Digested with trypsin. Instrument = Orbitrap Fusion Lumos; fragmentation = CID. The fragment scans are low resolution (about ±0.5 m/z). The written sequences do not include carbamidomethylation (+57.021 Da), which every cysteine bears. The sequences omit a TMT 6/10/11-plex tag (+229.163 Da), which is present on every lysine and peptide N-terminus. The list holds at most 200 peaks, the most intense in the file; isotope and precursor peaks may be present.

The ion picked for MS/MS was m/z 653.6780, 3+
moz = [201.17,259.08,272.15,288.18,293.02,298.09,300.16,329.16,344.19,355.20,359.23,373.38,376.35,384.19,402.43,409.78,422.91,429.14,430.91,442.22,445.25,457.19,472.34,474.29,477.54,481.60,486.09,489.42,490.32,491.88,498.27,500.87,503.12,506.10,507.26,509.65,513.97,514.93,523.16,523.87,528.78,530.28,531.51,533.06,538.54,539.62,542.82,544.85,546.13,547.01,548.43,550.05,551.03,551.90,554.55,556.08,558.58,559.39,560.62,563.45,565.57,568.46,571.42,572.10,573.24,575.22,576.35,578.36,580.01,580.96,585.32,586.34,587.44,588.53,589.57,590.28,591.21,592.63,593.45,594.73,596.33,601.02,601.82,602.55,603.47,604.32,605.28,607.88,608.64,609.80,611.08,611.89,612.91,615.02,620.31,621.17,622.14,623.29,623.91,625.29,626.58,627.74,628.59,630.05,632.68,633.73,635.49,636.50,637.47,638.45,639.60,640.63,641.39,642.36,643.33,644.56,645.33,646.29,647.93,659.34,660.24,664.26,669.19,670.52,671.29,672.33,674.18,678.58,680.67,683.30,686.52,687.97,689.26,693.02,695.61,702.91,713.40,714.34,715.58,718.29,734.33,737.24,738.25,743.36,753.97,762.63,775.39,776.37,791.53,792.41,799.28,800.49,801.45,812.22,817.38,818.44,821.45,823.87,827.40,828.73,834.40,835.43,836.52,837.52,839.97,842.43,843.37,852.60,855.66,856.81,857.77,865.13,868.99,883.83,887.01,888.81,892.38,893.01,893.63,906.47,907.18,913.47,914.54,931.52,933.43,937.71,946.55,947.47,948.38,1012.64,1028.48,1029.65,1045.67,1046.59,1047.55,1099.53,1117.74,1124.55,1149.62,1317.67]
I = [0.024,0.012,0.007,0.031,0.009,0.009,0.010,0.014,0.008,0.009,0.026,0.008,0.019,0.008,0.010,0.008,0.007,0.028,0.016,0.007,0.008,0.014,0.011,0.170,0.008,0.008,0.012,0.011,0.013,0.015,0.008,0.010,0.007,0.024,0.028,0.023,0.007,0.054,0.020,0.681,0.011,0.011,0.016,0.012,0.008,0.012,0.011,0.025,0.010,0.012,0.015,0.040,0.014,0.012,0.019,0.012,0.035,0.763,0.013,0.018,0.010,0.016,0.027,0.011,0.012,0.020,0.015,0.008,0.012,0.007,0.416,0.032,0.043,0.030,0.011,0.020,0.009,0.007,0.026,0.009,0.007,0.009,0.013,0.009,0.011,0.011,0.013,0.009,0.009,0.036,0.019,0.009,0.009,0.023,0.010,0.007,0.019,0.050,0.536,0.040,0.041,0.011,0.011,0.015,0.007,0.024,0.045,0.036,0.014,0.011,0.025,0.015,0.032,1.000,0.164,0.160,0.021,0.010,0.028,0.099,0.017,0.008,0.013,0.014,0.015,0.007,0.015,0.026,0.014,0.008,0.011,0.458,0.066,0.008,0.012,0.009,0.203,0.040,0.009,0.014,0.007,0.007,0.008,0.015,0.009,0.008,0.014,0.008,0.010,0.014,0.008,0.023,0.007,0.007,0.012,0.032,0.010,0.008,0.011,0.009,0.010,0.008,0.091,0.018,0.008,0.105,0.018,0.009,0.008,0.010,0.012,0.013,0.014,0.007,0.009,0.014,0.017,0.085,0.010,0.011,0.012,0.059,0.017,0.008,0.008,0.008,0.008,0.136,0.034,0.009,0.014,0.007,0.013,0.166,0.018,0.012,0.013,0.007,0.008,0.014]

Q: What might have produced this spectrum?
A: {"ATSSIEEVAEAGPEALR": 0.99}

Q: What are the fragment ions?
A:
288.18  y2+
359.23  y3+
474.29  b7++
514.93  b8-H2O++
523.87  b8++
559.39  b9++
571.42  y11++
585.32  y5+
586.34  y5+ iso1
623.91  b10++
625.29  y6-NH3+
642.36  y6+
643.33  y6+ iso1
659.34  b11++
687.97  b12++
689.26  b5+
713.40  y7+
714.34  y7+ iso1
800.49  b6-H2O+
801.45  b6-H2O+ iso1
818.44  b6+
836.52  b15++
842.43  y8+
843.37  y8+ iso1
893.01  b16++
913.47  y9+
914.54  y9+ iso1
947.47  b7+
948.38  b7+ iso1
1046.59  b8+
1047.55  b8+ iso1